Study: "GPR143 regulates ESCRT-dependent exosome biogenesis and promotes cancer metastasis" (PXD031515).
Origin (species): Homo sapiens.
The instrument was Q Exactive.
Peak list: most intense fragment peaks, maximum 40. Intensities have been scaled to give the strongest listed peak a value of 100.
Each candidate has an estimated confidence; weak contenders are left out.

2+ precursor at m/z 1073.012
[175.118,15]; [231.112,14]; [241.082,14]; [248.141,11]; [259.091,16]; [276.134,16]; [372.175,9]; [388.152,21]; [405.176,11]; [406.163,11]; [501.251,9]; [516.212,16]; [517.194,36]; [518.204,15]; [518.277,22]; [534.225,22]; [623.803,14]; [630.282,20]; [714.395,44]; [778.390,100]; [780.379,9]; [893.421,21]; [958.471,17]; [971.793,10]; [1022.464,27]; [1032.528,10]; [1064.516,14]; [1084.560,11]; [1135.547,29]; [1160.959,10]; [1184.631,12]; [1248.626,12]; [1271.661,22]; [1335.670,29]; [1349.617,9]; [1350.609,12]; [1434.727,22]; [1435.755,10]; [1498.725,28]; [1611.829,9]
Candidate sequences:
- QFEELYSLLEDPYPM[+15.9949]VR (very high)
PTMs: oxidation on M15; Chemical formula: C98H145N21O31S; Monoisotopic mass: 2144.0136 Da; Intensity explained: 88%; Bonds covered: 12 of 16; Order not shown by the fragments: Q1-F2, P12-Y13, P14-V16
Labelled peaks: y1+ 175.118; int(EE-H2O) 241.082; a2+ 248.141; int(EE) 259.091; b2+ 276.134; int(EEL) 372.175; b3-NH3+ 388.152; b3+ 405.176; int(FEE) 406.163; y4-NH3+ 501.251; b4-H2O+ 516.212; b4-NH3+ 517.194; b4-NH3+ isotope 518.204; y4+ 518.277; b4+ 534.225; b5-NH3+ 630.282; y6-CH4SO+ 714.395; y6+ 778.390; y7+ 893.421; y8-CH4SO+ 958.471; y8+ 1022.464; prec-NH3++ 1064.516; y9+ 1135.547; y10-CH4SO+ 1184.631; y10+ 1248.626; y11-CH4SO+ 1271.661; y11+ 1335.670; b11-H2O+ 1349.617; b11-NH3+ 1350.609; y12-CH4SO+ 1434.727; y12+ 1498.725; y13+ 1611.829